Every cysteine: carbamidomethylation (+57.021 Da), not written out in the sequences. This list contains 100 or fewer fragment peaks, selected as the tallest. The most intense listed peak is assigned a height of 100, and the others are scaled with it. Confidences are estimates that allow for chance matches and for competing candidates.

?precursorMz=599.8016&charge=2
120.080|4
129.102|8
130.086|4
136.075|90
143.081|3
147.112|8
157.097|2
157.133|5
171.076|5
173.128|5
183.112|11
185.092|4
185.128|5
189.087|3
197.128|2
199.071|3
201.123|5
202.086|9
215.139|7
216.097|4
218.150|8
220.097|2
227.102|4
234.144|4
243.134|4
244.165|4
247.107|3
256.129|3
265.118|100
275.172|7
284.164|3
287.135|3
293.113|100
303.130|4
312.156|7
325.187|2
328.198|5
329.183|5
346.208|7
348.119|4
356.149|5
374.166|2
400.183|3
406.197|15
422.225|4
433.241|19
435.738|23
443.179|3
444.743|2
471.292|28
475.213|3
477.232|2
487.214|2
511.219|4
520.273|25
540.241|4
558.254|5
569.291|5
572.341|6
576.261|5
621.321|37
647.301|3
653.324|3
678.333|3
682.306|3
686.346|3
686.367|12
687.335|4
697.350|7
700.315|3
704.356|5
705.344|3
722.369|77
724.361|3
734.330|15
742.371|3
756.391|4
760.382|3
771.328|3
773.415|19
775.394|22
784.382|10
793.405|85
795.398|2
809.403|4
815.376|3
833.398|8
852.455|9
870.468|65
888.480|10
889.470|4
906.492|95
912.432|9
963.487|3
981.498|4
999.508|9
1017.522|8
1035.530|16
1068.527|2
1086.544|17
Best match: YELATTSSQAK (confidence 99%)
Formula: C51H83N13O20 | Theoretical neutral mass: 1197.5877 Da | Error: +0.8 ppm | Matched intensity: 66% | Bonds covered: 10 of 10 | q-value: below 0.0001 | Order not fixed by the main ion series: none
Assigned peaks: y1-18 (129.10); y1-17 (130.09); Y immonium (136.08); y1 (147.11); int(LA-28) (157.13); int(TS-18) (171.08); int(LA) (185.13); int(TS) (189.09); y2-17 (201.12); int(EL-28) (215.14); int(SQ) (216.10); y2 (218.15); int(EL) (243.13); a2 (265.12); int(SQA) (287.14); b2 (293.11); int(SSQ) (303.13); y3-18 (328.20); y3-17 (329.18); y3 (346.21); int(SSQA) (374.17); b3 (406.20); y4 (433.24); y9-18^2 (444.74); b4 (477.23); y5 (520.27); y6 (621.32); y7-18 (704.36); y7-17 (705.34); y7 (722.37); y8-18 (775.39); y8 (793.41); y9-18 (888.48); y9-17 (889.47); y9 (906.49); y10-18 (1017.52); y10 (1035.53)
Likely interfering peptide: ISEPSNTPVGAK [z=2] - y3 (275.17); y5 (471.29); y6 (572.34); y8 (773.42); y9 (870.47); y10 (999.51); y11 (1086.54)

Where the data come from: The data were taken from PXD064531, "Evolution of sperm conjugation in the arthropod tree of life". Recorded for this sample: organism: Cuerna striata; material: spermatostyles (pooled from several males); extract: SDS-PAGE gel slice, in-gel tryptic digest; fraction: gel slice 3. The protease used was trypsin. The mass spectrometer was Orbitrap Fusion Lumos.